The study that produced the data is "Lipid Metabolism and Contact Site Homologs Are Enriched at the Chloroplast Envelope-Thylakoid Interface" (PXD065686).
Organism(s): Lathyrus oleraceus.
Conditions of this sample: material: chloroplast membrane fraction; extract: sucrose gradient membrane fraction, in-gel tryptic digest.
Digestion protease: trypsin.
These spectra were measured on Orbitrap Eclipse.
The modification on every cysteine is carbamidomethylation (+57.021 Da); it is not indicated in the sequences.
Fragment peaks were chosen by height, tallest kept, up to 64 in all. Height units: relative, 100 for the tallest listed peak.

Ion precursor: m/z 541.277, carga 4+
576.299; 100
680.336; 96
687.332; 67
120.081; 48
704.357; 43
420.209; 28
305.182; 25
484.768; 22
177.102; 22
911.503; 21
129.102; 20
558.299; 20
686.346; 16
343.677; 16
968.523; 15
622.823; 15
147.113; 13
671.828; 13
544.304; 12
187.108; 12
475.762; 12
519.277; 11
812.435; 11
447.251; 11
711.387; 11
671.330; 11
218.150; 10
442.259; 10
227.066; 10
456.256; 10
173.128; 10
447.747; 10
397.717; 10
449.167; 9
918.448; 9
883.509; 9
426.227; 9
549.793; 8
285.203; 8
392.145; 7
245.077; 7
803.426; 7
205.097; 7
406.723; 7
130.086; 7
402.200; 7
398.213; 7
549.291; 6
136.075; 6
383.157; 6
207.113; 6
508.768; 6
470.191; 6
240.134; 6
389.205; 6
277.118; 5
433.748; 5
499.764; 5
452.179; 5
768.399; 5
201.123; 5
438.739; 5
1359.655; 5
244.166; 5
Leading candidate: RKPNSQTVGFEDVQGVDSAK, probability 99%
PTMs: none | Chemical formula: C91H148N28O33 | Share of listed intensity explained: 87% | Bond coverage: 15 of 19 | Protein: Inactive ATP-dependent zinc metalloprotease FTSHI 3 (KIW84_011624, A0A9D5BFE7) | Taxon: Pisum sativum | Order not fixed by the main ion series: R1-K2, P3-Q6
What each peak is: Imm-F 120.081, y1-18 129.102, y1-17 130.086, y1 147.113, GF-28 internal 177.102, y2-17 201.123, GF internal 205.097, y2 218.150, ED-18 internal 227.066, ED internal 245.077, FE internal 277.118, b2 285.203, y3 305.182, y7-18(2+) 343.677, FED internal 392.145, b7-18(2+) 397.717, b7-17(2+) 398.213, y4-18 402.200, b7(2+) 406.723, y4 420.209, b8-18(2+) 447.251, b8-17(2+) 447.747, GFED internal 449.167, b8(2+) 456.256, b9-18(2+) 475.762, b9(2+) 484.768, y5 519.277, b10-18(2+) 549.291, b10-17(2+) 549.793, b10(2+) 558.299, y6 576.299, b11(2+) 622.823, b12-18(2+) 671.330, b12-17(2+) 671.828, b12(2+) 680.336, y7-18 686.346, y7-17 687.332, y7 704.357, b6 711.387, y8 803.426, b7 812.435, a8 883.509, b8 911.503, y9 918.448, b9 968.523, b12 1359.655